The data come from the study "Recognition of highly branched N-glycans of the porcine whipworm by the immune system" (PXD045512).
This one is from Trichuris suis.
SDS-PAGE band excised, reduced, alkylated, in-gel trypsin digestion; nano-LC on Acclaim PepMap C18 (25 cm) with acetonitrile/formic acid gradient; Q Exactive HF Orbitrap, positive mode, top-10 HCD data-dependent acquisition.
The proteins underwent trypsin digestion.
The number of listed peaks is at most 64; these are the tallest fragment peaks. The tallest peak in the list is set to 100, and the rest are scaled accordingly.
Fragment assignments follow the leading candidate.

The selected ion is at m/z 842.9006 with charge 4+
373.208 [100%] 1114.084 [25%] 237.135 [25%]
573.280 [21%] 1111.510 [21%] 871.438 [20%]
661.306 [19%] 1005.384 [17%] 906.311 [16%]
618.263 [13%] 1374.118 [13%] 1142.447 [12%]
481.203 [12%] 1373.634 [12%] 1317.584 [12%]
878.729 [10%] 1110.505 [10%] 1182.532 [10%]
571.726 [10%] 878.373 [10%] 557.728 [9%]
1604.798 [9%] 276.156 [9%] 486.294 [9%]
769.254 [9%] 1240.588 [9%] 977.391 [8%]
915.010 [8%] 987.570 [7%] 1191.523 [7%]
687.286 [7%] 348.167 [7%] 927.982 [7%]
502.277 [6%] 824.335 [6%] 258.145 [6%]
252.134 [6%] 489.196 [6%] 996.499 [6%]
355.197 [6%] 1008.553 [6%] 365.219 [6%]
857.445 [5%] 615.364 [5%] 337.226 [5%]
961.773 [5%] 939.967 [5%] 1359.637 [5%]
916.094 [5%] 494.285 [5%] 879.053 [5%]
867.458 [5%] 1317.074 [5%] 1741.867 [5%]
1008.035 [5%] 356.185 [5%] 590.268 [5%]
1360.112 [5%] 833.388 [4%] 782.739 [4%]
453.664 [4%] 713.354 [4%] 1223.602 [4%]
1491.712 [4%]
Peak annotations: {"y2 +EK": 276.156, "y3 +P": 373.208, "y4 +I": 486.294, "y9": 987.570, "y9++": 494.285, "y17++": 915.010, "y19++ +AD": 1008.035, "y21++ +PD": 1114.084, "y24+++ +HVH": 867.458, "b2 +HV": 237.135, "b4 +ED": 481.203, "b5 +H": 618.263, "b6 +C(triox)": 769.254, "b7 +H": 906.311, "b7++": 453.664, "b8 +V": 1005.384, "b9 +H": 1142.447, "b9++": 571.726, "b21++": 1191.523, "b24++ +PPG": 1317.074, "b25++ +I": 1373.634, "b25+++": 916.094, "b26+++ +H": 961.773, "y2-H2O": 258.145, "y3-H2O": 355.197, "y3-NH3": 356.185, "b3-H2O": 348.167, "b21-H2O++": 1182.532, "a5": 590.268, "a8": 977.391, "internal PPG": 252.134, "internal PPVA": 365.219, "internal PPGIH": 502.277, "internal PPGIHI": 615.364, "b24++ 13C": 1317.584}
Match: HVEDHC(triox)HVHPDADGYRPPVATPPGIHIPEK 90%
Modified residues: trioxidation on C6; Formula: C147H218N44O46S; Backbone bonds with an ion: 15 of 29; Measured neutral mass: 3367.573 Da; Residues the ladder does not order: H1-V2, E3-D4, P10-D11, A12-D13, G14-T21, P22-G24, E29-K30